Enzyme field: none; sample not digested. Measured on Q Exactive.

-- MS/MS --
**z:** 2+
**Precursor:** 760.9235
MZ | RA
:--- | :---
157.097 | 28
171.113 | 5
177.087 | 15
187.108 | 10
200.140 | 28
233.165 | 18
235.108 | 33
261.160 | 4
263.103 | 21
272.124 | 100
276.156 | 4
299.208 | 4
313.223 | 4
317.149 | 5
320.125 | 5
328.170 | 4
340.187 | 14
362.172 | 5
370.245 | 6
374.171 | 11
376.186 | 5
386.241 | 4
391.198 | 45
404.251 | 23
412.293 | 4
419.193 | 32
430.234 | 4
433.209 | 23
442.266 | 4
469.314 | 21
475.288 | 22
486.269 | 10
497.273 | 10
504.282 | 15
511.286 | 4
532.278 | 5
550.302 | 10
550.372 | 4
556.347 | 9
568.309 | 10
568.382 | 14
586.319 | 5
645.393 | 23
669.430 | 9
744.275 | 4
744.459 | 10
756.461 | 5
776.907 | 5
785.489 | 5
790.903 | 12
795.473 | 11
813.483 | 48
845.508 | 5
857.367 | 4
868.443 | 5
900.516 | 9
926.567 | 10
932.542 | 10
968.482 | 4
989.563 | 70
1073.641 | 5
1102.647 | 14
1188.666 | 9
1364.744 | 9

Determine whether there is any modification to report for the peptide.
No modification to report.

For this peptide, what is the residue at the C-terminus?
Alanine, symbol A.

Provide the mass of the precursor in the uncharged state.
1519.832 Da, the result of (m/z minus 1.00728) times 2.

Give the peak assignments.
* 177.087 = y2
* 276.156 = y3
* 404.251 = y4
* 475.288 = y5
* 645.393 = y7
* 744.459 = y8
* 845.508 = y9
* 932.542 = y10
* 989.563 = y11
* 1102.647 = y12
* 1364.744 = y14
* 157.097 = b2
* 272.124 = b3
* 419.193 = b4
* 532.278 = b5
* 386.241 = y4-H2O
* 391.198 = a4
* 504.282 = a5
* 171.113 = internal IG
* 187.108 = internal VS
* 200.140 = internal AK
* 233.165 = internal FI-CO
* 235.108 = internal DF-CO
* 261.160 = internal FI
* 263.103 = internal DF
* 299.208 = internal AKV
* 313.223 = internal LAK
* 362.172 = internal VDF
* 370.245 = internal GLAK
* 376.186 = internal DFI
* 412.293 = internal LAKV
* 433.209 = internal DFIG

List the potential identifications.
GVDFIGSTVGLAKVSA (prob. 99%)

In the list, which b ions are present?
b2, b3, b4 and b5.

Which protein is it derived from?
Disintegrin and metalloproteinase domain-containing protein 8 (Adam8, Q05910, Mus musculus), residues 288 to 303.

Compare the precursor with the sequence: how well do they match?
From the calculated m/z, 760.9196, an error of +5.2 ppm follows.

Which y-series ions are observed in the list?
y2, y3, y4, y5, y7, y8, y9, y10, y11, y12 and y14.